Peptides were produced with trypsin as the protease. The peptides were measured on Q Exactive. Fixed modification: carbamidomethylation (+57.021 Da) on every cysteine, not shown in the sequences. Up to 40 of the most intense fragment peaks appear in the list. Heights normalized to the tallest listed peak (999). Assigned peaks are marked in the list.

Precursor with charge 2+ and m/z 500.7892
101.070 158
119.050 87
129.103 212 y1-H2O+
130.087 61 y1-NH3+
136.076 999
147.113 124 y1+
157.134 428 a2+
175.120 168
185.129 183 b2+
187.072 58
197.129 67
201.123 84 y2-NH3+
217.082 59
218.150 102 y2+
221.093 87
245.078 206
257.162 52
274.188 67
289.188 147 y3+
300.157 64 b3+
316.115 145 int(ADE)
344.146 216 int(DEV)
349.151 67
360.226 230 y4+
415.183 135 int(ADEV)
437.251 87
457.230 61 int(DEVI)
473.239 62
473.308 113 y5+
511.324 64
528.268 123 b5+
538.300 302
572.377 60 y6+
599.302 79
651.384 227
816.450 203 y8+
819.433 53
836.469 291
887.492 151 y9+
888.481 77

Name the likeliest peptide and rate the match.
{"IADEVIAAAK": 0.99}
Further peaks fit a co-eluting peptide: YGQLTYVR (2+, m/z 500.27): y1+ 175.120, b2+ 221.093, y2+ 274.188, b3+ 349.151, y3+ 437.251, y4+ 538.300, y5+ 651.384, y7+ 836.469